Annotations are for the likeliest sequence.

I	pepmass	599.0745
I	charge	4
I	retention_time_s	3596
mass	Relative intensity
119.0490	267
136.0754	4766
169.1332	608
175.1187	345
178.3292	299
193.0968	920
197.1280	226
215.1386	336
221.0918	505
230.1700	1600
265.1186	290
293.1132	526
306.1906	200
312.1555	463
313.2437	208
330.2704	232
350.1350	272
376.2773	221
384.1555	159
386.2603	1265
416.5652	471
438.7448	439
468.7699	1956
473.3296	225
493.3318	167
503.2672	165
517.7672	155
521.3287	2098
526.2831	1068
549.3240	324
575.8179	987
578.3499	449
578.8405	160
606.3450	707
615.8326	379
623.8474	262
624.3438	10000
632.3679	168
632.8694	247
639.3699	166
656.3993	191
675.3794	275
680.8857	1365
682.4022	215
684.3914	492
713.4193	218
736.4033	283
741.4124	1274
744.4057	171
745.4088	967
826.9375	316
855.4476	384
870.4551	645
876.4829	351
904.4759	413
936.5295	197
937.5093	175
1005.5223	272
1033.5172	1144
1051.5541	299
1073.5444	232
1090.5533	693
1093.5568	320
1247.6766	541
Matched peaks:
mz,ion
175.12,y1
936.53,y5
468.77,y5(2+)
1051.55,y6
526.28,y6(2+)
575.82,y7(2+)
1247.68,y8
624.34,y8(2+)
416.57,y8(3+)
680.89,y9(2+)
745.41,y10(2+)
826.94,y11(2+)
855.45,y12(2+)
521.33,b2
684.39,b3
741.41,b4
904.48,b5
1033.52,b6
675.38,y3-NH3
517.77,y6-NH3(2+)
615.83,y8-NH3(2+)
736.40,y10-H2O(2+)
493.33,a2
656.40,a3
713.42,a4
876.48,a5
1005.52,a6
169.13,PV-CO internal
193.10,YG-CO internal
197.13,PV internal
221.09,YG internal
265.12,YE-CO internal
293.11,YE internal
312.16,PVD internal
350.14,GYE internal
384.16,YGY internal
578.35,K[+229.1629]YG internal
136.08,Imm-Y
230.17,cleaved tag
Peptide: YK[+229.1629]YGYEIPVDMLC[+57.0215]K[+229.1629]R, probability 99%
Formula: C104[13C]8H175N23[15N]2O28S2 | Matched intensity: 82% | Bond coverage: 10 of 14 | Source protein: Proteasome subunit alpha type-6 (PSMA6, P60900) | Taxon: Homo sapiens | Precursor neutral mass: 2392.269 Da

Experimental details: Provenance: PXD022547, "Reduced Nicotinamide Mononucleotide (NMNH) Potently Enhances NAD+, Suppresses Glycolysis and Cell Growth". The sample analysed here came from Homo sapiens. Conditions of this sample: material: cultured cells. The digest was prepared with trypsin. Which instrument and fragmentation? Orbitrap Fusion Lumos and HCD.